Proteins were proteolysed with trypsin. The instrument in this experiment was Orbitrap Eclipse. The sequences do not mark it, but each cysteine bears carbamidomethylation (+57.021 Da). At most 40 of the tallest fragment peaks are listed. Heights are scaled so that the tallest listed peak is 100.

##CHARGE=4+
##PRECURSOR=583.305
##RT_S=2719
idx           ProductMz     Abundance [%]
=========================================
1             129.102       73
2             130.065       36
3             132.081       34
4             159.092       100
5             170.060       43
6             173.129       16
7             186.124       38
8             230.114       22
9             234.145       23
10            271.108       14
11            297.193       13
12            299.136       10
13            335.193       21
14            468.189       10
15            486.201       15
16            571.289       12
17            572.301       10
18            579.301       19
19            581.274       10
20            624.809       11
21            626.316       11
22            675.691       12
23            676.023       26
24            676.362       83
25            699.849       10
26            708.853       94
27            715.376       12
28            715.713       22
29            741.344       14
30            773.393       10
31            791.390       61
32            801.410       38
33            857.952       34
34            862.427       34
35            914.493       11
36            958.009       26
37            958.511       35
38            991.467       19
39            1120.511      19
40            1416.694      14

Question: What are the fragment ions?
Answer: {"y2": 234.145, "y3": 335.193, "y7": 676.362, "y8": 791.390, "y9": 862.427, "y10": 991.467, "y11": 1120.511, "y12++": 624.809, "y14": 1416.694, "y14++": 708.853, "y16++": 801.410, "y17++": 857.952, "y17+++": 572.301, "y19++": 958.009, "y21+++": 715.376, "b16+++": 571.289, "y1-H2O": 129.102, "y14-H2O++": 699.849, "b4-NH3": 486.201, "internal GK": 186.124, "internal TQ": 230.114, "internal KPA": 297.193, "internal PAKEEA": 626.316, "imm W": 159.092, "y21+++ 13C": 715.713, "y19++ 13C": 958.511}

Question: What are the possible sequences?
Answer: WTQSLLGKPAKEEAN[Deamidated]GGNLTSK
Chance of being right: 99%

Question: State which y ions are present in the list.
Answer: y2, y3, y7, y8, y9, y10, y11, y12, y14, y16, y17, y19 and y21.

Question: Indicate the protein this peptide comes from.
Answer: Uncharacterized protein (KIW84_053031, A0A9D5AG35, Pisum sativum), residues 116 to 137.

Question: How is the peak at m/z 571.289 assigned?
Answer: That peak, m/z 571.289, is b16+++: the first 16 residues (WTQSLLGKPAKEEANG), charge 3+.

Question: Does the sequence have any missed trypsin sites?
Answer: The sequence shows 1: after K11.